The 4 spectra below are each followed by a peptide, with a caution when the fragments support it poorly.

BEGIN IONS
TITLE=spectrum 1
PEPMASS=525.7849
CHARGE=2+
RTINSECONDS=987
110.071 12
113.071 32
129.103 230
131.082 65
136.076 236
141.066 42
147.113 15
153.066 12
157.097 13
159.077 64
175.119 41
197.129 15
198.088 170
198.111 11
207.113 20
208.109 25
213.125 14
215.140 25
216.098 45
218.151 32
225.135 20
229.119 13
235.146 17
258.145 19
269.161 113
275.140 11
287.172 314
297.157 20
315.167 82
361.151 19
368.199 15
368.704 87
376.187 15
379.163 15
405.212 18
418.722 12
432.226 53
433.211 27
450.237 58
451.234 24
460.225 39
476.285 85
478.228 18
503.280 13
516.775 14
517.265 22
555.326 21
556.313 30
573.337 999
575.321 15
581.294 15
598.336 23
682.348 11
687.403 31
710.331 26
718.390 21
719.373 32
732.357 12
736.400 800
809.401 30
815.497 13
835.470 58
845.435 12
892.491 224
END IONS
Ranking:
1. GTGVYPSTIR: 99%
Theoretical neutral mass: 1049.5506 Da
Precursor mass error: +4.5 ppm
Assigned peaks: 175.119 [y1], 476.285 [y4], 573.337 [y5], 287.172 [y5++], 736.400 [y6], 368.704 [y6++], 835.470 [y7], 892.491 [y8], 159.077 [b2], 216.098 [b3], 315.167 [b4], 478.228 [b5], 555.326 [y5-H2O], 556.313 [y5-NH3], 718.390 [y6-H2O], 719.373 [y6-NH3], 141.066 [b2-H2O], 198.088 [b3-H2O], 297.157 [b4-H2O], 460.225 [b5-H2O], 131.082 [a2], 450.237 [a5], 516.775 [parent-H2O++], 517.265 [parent-NH3++], 129.103 [internal GV-CO], 157.097 [internal GV], 197.129 [internal TI-H2O], 215.140 [internal TI], 258.145 [internal TGV], 136.076 [immonium Y]

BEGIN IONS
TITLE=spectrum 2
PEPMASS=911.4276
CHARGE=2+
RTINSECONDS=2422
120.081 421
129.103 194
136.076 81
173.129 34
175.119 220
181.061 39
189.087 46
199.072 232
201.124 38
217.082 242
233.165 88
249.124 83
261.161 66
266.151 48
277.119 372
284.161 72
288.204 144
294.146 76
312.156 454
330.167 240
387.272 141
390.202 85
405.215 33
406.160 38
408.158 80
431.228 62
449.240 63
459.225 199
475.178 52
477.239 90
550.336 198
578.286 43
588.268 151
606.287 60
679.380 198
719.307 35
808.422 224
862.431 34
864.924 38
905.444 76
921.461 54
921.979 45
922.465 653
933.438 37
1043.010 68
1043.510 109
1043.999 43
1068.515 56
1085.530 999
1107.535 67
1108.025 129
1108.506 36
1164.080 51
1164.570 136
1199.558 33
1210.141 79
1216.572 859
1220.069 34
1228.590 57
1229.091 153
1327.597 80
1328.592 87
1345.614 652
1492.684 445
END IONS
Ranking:
1. ESIFEMYNEEYVIR: 50%
2. ESIFEMYNEEYVLR: 50%
The sequence fits with Ile and with Leu.
Assigned peaks (best match): 175.119 [y1], 288.204 [y2], 387.272 [y3], 550.336 [y4], 679.380 [y5], 808.422 [y6], 922.465 [y7], 1085.530 [y8], 1216.572 [y9], 1345.614 [y10], 1492.684 [y11], 217.082 [b2], 330.167 [b3], 477.239 [b4], 905.444 [y7-NH3], 1327.597 [y10-H2O], 1328.592 [y10-NH3], 199.072 [b2-H2O], 312.156 [b3-H2O], 459.225 [b4-H2O], 588.268 [b5-H2O], 719.307 [b6-H2O], 189.087 [a2], 449.240 [a4], 173.129 [internal SI-CO], 201.124 [internal SI], 233.165 [internal IF-CO], 249.124 [internal FE-CO], 261.161 [internal IF], 277.119 [internal FE], 390.202 [internal IFE], 408.158 [internal FEM], 120.081 [immonium F], 136.076 [immonium Y]

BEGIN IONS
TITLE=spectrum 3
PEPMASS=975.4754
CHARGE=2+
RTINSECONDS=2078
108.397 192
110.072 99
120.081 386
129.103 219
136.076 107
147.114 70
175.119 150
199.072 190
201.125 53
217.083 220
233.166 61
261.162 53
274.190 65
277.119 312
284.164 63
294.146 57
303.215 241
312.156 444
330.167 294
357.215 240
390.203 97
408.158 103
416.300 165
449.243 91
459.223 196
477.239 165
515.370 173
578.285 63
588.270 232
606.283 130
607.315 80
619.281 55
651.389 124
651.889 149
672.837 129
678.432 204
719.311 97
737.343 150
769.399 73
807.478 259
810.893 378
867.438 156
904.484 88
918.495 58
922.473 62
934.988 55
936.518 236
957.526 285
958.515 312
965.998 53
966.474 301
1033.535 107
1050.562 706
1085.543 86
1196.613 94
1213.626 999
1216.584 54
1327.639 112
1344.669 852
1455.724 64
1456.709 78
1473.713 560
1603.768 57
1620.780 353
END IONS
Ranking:
1. ESIFEMYNEEYVIRK: 50%
2. ESIFEMYNEEYVLRK: 50%
The sequence fits with Ile and with Leu.
Assigned peaks (best match): 147.114 [y1], 303.215 [y2], 416.300 [y3], 515.370 [y4], 678.432 [y5], 807.478 [y6], 936.518 [y7], 1050.562 [y8], 1213.626 [y9], 607.315 [y9++], 1344.669 [y10], 672.837 [y10++], 1473.713 [y11], 1620.780 [y12], 810.893 [y12++], 867.438 [y13++], 217.083 [b2], 330.167 [b3], 477.239 [b4], 606.283 [b5], 129.103 [y1-H2O], 1033.535 [y8-NH3], 1327.639 [y10-NH3], 199.072 [b2-H2O], 312.156 [b3-H2O], 459.223 [b4-H2O], 588.270 [b5-H2O], 719.311 [b6-H2O], 449.243 [a4], 578.285 [a5], 966.474 [parent-H2O++], 201.125 [internal SI], 233.166 [internal IF-CO], 261.162 [internal IF], 277.119 [internal FE], 390.203 [internal IFE], 408.158 [internal FEM], 120.081 [immonium F], 136.076 [immonium Y]

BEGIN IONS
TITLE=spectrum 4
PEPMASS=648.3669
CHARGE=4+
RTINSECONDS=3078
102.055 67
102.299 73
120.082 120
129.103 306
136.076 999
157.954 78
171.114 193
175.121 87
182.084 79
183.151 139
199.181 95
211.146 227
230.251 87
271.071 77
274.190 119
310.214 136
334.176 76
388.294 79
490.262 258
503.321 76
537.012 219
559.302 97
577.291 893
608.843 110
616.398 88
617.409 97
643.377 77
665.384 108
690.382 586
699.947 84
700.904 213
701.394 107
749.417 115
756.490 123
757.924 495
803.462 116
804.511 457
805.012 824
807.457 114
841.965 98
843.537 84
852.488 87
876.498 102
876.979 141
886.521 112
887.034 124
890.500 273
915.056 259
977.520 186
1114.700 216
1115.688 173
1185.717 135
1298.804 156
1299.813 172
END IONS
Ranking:
1. SKTIESVEKTLIANVSSLLSSEVR: 99%
Theoretical neutral mass: 2589.4225 Da
Precursor mass error: +6.2 ppm
Assigned peaks: 175.121 [y1], 274.190 [y2], 490.262 [y4], 577.291 [y5], 690.382 [y6], 803.462 [y7], 890.500 [y8], 977.520 [y9], 559.302 [b5], 608.843 [b11++], 665.384 [b12++], 700.904 [b13++], 757.924 [b14++], 807.457 [b15++], 749.417 [b14-NH3++], 841.965 [b16-H2O++], 102.055 [immonium E]
Apparently also in the isolation window: IGYPLVLATGLNIIDKIK, charge 3, m/z 647.73; its peaks: 171.114 [b2], 334.176 [b3], 388.294 [y3], 503.321 [y4], 643.377 [b6], 1185.717 [y11], 1298.804 [y12]

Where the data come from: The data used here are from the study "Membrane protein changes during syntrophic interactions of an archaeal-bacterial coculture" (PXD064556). The study covers Nitratidesulfovibrio vulgaris str. Hildenborough and Methanococcus maripaludis S2. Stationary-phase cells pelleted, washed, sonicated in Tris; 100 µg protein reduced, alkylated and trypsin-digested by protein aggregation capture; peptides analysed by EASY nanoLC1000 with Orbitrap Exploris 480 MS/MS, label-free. Digestion was done with trypsin. The instrument in this experiment was Orbitrap Exploris 480; ions were fragmented by HCD.